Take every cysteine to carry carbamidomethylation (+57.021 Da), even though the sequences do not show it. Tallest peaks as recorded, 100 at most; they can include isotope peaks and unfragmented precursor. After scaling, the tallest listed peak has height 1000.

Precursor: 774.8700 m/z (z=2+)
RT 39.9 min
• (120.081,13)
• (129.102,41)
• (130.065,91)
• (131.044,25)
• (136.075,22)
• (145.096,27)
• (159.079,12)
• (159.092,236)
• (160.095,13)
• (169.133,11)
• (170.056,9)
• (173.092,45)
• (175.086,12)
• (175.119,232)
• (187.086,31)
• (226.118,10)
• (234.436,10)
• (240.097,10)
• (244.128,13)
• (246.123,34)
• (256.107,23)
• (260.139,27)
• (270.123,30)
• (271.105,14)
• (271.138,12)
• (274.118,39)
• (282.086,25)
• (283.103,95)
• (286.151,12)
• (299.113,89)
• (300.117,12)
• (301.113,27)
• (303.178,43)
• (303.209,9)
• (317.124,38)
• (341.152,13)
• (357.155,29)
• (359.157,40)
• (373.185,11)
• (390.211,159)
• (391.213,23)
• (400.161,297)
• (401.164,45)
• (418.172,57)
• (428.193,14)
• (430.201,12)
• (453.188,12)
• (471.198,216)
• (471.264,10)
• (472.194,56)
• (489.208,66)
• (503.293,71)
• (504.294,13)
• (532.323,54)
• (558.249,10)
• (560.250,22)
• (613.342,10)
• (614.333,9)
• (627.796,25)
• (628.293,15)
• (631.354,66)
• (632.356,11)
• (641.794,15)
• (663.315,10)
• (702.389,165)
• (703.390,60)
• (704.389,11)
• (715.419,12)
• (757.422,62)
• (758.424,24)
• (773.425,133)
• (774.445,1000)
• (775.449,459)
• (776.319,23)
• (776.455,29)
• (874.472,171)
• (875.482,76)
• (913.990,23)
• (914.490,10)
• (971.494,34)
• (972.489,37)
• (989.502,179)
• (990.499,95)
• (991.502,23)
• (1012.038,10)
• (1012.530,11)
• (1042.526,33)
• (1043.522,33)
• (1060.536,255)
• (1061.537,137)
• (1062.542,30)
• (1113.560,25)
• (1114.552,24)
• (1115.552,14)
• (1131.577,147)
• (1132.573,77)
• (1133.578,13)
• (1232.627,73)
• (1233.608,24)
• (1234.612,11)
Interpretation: [Carbamyl]-SWTAADTAAQISQR
How sure: 0.90
Not ruled out: none
Mods: carbamylation on the N-terminus
Theoretical neutral mass: 1547.7328 Da
Precursor mass error: -4.8 ppm
Bond coverage: 12 of 13
Labelled peaks: 131.04 b1, 145.10 int(TA-CO), 159.09 Imm-W, 160.10 Imm-W 13C, 173.09 int(TA), 175.12 y1, 226.12 int(TAA-H2O), 244.13 int(TAA), 271.14 int(AAQ), 286.15 y2-NH3, 299.11 b2-H2O, 300.12 b2-H2O 13C, 303.18 y2, 317.12 b2, 359.16 int(TAAD), 373.19 y3-NH3, 390.21 y3, 391.21 y3 13C, 400.16 b3-H2O, 401.16 b3-H2O 13C, 418.17 b3, 471.20 b4-H2O, 489.21 b4, 503.29 y4, 504.29 y4 13C, 560.25 b5, 613.34 y5-H2O, 614.33 y5-NH3, 631.35 y5, 632.36 y5 13C, 702.39 y6, 703.39 y6 13C, 704.39 y6 13C2, 874.47 y8, 875.48 y8 13C, 971.49 y9-H2O, 972.49 y9-H2O 13C, 989.50 y9, 990.50 y9 13C, 991.50 y9 13C2, 1042.53 y10-H2O, 1043.52 y10-H2O 13C, 1060.54 y10, 1061.54 y10 13C, 1062.54 y10 13C2, 1113.56 y11-H2O, 1131.58 y11, 1132.57 y11 13C, 1133.58 y11 13C2, 1232.63 y12

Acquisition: Sample source (organism): Homo sapiens. The sample: material: lung tissue; clinical group: lung squamous cell carcinoma tumor; method: label-free LC-MS/MS, Q Exactive, basic reversed-phase fractionation; fraction: bRPLC fraction 01. Precursor fragmentation: HCD.